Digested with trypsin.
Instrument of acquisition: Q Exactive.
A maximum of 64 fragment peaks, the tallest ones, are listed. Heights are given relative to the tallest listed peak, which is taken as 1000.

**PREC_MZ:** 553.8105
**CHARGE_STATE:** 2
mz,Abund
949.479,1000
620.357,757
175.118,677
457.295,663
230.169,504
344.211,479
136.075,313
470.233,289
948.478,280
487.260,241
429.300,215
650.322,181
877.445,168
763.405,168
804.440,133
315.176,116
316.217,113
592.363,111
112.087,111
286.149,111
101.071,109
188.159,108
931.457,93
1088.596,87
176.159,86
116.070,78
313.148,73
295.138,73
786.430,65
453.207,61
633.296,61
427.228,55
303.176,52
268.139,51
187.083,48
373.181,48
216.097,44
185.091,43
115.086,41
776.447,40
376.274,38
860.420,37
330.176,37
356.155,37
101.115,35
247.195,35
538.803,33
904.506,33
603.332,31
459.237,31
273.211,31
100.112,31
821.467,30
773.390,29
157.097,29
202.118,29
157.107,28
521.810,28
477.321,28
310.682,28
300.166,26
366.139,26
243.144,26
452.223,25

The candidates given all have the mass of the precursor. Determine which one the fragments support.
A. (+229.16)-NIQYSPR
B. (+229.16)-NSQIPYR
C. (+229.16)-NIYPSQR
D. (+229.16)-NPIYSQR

Option C: (+229.16)-NIYPSQR.

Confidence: 99%
Fragment assignments: {"Q immonium": 101.071, "R-NH3 immonium": 112.087, "Y immonium": 136.075, "internal-PS-CO": 157.097, "y1-H2O": 157.107, "y1": 175.118, "internal-PS": 185.091, "internal-SQ": 216.097, "cleaved tag": 230.169, "y2-NH3": 286.149, "internal-PSQ-H2O": 295.138, "y2": 303.176, "internal-PSQ": 313.148, "a1": 316.217, "b1": 344.211, "y3-NH3": 373.181, "a2": 429.300, "b2": 457.295, "y4-NH3": 470.233, "y4": 487.260, "a3": 592.363, "b3-NH3": 603.332, "b3": 620.357, "y5-NH3": 633.296, "y5": 650.322, "y6": 763.405, "a5": 776.447, "b5-H2O": 786.430, "b5": 804.440}